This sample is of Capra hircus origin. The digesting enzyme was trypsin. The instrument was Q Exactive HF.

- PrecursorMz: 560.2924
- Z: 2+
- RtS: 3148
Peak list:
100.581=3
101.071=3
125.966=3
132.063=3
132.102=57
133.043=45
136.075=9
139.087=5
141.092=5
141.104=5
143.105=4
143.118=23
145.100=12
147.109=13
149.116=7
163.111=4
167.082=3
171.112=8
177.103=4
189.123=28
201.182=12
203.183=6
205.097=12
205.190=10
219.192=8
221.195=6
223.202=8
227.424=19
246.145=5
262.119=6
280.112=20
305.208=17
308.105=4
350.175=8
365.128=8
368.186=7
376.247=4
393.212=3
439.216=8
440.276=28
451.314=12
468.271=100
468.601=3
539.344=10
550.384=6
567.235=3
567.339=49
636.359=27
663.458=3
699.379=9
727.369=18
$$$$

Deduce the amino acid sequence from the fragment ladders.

Precursor m/z 560.2924 at 2+ works out to 1118.570 Da neutral mass.

y series read C-terminus first; origin at water plus a proton (19.018):
y1 132.102: +113.084 = L/I
y2 189.123: +57.021 = G
y3 246.145: +57.022 = G
y4 393.212: +147.067 = F
MH+ - last y ion: 726.37 = a gap that this step does not resolve

b ladder as read from the N-terminus, with a proton (1.007) as the base:
b1 468.271: +467.264 = Y with the terminal +304.21
b2 567.339: +99.068 = V
b3 727.369: +160.030 = C(+57.02)

The matching peptide is [iTRAQ8plex]-YVC[Carbamidomethyl]FGGL; 1118.574 Da is its calculated mass. The mass differences alone cannot distinguish L from I.

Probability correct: 0.99
Fragment annotation: [(132.102, "y1+"), (189.123, "y2+"), (246.145, "y3+"), (393.212, "y4+"), (468.271, "b1+"), (567.339, "b2+"), (727.369, "b3+"), (171.112, "y2-H2O+"), (440.276, "a1+"), (539.344, "a2+"), (699.379, "a3+"), (177.103, "int. FG-CO"), (205.097, "int. FG"), (262.119, "int. FGG"), (280.112, "int. C[Carbamidomethyl]F-CO"), (308.105, "int. C[Carbamidomethyl]F"), (365.128, "int. C[Carbamidomethyl]FG"), (133.043, "imm. C(cam)"), (136.075, "imm. Y")]